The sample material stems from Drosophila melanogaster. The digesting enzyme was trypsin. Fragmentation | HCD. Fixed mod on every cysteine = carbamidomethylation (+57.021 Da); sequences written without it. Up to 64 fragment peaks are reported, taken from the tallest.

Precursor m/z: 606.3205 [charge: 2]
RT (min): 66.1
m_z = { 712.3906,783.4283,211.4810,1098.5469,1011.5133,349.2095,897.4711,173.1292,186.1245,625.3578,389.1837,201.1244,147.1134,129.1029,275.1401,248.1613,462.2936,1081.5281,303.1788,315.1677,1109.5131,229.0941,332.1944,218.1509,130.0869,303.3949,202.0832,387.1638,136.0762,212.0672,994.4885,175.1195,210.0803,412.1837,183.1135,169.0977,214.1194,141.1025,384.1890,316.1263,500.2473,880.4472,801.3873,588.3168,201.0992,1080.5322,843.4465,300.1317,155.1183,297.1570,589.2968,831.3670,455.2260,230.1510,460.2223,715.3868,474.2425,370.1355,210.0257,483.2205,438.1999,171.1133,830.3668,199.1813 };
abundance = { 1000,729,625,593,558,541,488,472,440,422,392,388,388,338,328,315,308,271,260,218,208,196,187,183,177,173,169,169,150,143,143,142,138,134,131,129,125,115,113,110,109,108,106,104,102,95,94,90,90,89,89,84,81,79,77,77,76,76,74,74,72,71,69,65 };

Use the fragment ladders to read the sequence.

Charge 2+ and m/z 606.3205 put the neutral mass of the precursor at 1210.626 Da.

The y-ion series, read from the C-terminus, with a start of 19.018 (water plus a proton):
y1 147.1134: +128.0956 = K
y2 248.1613: +101.0479 = T
y3 349.2095: +101.0482 = T
y4 462.2936: +113.0841 = L/I
y5 625.3578: +163.0642 = Y
y6 712.3906: +87.0328 = S
y7 783.4283: +71.0377 = A
y8 897.4711: +114.0428 = N
y9 1011.5133: +114.0422 = N
y10 1098.5469: +87.0336 = S
Step from the last y ion to MH+: 113.09 = L/I

Series: b; read from: N-terminus; start: a proton (1.007):
b2 201.1244: +200.1171 = possibly L/I + S, or T + V (order not shown)
b3 315.1677: +114.0433 = N
b5 500.2473: +185.0796 = possibly A + N, or G + Q (order not shown)

Calculated mass 1210.619 Da; matched peptide LSNNASYLTTK. The steps do not tell L from I, so the letters chosen there are not shown by the ladders.

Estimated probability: 0.99
Peak labels: 712.3906 -> y6 | 783.4283 -> y7 | 1098.5469 -> y10 | 1011.5133 -> y9 | 349.2095 -> y3 | 897.4711 -> y8 | 173.1292 -> a2 | 625.3578 -> y5 | 201.1244 -> b2 | 147.1134 -> y1 | 129.1029 -> y1-H2O | 248.1613 -> y2 | 462.2936 -> y4 | 1081.5281 -> y10-NH3 | 315.1677 -> b3 | 229.0941 -> int NN | 130.0869 -> y1-NH3 | 202.0832 -> int SN | 387.1638 -> int SNNA | 136.0762 -> imm(Y) | 994.4885 -> y9-NH3 | 412.1837 -> b4-NH3 | 183.1135 -> b2-H2O | 316.1263 -> int SNN | 500.2473 -> b5 | 880.4472 -> y8-NH3 | 201.0992 -> int NN-CO | 1080.5322 -> y10-H2O | 300.1317 -> int NNA | 297.1570 -> b3-H2O | 230.1510 -> y2-H2O | 483.2205 -> b5-NH3